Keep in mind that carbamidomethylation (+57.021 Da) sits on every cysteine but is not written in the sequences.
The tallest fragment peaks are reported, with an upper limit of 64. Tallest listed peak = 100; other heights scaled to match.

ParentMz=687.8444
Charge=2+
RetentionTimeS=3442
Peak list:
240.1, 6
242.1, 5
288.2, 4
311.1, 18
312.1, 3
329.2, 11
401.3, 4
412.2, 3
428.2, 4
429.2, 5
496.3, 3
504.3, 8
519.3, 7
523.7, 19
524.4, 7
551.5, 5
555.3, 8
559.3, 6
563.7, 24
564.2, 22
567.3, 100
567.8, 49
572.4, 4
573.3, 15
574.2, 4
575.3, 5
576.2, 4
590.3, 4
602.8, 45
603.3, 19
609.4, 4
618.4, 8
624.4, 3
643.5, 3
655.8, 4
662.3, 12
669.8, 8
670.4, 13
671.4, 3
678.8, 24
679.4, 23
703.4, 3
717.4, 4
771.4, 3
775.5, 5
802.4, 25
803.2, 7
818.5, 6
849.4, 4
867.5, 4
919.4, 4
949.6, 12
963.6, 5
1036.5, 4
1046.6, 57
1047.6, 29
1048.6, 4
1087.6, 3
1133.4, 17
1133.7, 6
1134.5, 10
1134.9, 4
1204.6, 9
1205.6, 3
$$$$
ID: AVAPSFPDATSSPK
Conf.: fair
Lower-ranked matches: AVASPFPDATSSPK (speculative)
The order of two neighbouring residues is in doubt.
Peak annotations for the first candidate:
242.1  b3
311.1  a4
401.3  y4-NH3
519.3  y5
555.3  b6-H2O
567.3  y11²⁺
572.4  y6-H2O
573.3  b6
574.2  b6 iso1
590.3  y6
602.8  y12²⁺
670.4  b7
671.4  b7 iso1
678.8  precursor-H2O²⁺
802.4  y8
803.2  y8 iso1
949.6  y9
1036.5  y10
1133.4  y11
1204.6  y12
1205.6  y12 iso1

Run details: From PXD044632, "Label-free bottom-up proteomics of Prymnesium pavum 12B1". The analysed material came from Prymnesium parvum. The sample: strain: 12B1; material: lyophilized cell pellet; extract: tryptic peptides (urea/SDS lysate). Proteins were proteolysed with trypsin. Acquisition: CID on Orbitrap Fusion. Fragment m/z values are accurate only to about 0.5.